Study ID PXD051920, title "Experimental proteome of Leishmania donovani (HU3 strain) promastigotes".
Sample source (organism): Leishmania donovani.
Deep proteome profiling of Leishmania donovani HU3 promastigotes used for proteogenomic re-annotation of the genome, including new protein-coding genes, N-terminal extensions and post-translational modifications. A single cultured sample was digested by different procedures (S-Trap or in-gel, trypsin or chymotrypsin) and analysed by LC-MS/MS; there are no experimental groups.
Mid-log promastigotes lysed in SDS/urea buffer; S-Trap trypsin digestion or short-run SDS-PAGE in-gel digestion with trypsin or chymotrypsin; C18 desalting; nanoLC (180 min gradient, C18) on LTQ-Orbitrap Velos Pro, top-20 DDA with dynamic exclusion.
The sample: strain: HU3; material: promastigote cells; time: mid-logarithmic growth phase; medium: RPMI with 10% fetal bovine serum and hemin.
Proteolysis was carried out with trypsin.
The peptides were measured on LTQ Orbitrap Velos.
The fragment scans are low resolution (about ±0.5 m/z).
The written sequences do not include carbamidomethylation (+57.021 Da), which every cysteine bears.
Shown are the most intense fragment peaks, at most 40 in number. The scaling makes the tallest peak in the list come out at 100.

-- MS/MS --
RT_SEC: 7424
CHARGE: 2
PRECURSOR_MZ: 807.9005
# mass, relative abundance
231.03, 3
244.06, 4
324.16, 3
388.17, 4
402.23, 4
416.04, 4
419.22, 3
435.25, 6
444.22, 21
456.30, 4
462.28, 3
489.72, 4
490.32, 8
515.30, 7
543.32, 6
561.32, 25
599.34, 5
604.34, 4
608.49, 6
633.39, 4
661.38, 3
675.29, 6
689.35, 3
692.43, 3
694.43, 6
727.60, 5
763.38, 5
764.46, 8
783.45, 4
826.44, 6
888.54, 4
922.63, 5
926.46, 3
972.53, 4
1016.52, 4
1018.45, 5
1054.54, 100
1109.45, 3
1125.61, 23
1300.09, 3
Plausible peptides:
1) DVFGAAPMVQSTTYK | 90%
Modified residues: none
Formula: C72H111N17O23S
Calculated monoisotopic mass: 1613.7759 Da
Cleavages seen: 6 of 14
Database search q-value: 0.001
Observed mass: 1613.786 Da
Order not fixed by the main ion series: D1-G4, P7-M8, S11-K15
Assignments: y9 = 1054.54 | b6 = 561.32 | y10 = 1125.61 | b5 = 490.32 | y7 = 826.44 | b6-18 = 543.32 | y5 = 599.34 | b4-17 = 402.23 | b10 = 1016.52 | b9 = 888.54 | b4 = 419.22 | a5 = 462.28